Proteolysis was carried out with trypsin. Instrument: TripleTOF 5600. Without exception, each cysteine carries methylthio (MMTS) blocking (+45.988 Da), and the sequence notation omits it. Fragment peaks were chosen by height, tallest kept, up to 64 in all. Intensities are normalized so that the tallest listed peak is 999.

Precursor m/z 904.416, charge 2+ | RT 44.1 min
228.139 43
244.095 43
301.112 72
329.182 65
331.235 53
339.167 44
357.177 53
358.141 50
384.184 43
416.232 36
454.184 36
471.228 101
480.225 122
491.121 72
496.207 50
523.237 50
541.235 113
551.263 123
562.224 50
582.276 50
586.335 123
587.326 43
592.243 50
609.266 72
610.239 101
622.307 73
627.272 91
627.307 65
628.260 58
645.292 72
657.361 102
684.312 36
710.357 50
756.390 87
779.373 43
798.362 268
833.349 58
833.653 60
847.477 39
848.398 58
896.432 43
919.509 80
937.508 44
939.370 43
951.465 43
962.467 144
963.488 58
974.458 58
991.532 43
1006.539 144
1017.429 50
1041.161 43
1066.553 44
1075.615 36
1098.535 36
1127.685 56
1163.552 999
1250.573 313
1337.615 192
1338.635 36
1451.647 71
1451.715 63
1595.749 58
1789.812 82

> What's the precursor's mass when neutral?
1806.817 Da, obtained as 2 × (m/z − 1.00728).

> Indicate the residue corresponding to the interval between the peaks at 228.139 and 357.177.
The gap amounts to 129.038; the matching residue is glutamate (E) at residue mass 129.043.

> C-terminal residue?
Lysine (K)

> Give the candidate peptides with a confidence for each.
LGGENSSPDDTLAACIAK (very strong)

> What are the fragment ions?
331.235 is y3, 480.225 is y4, 551.263 is y5, 622.307 is y6, 951.465 is y9, 1163.552 is y11, 582.276 is y11²⁺, 1250.573 is y12, 1337.615 is y13, 1451.647 is y14, 228.139 is b3, 357.177 is b4, 471.228 is b5, 645.292 is b7, 339.167 is b4-H2O, 454.184 is b5-NH3, 541.235 is b6-NH3, 627.272 is b7-H2O, 628.260 is b7-NH3, 329.182 is a4, 244.095 is int. EN, 301.112 is int. GEN, 358.141 is int. GGEN, 1338.635 is y13 iso1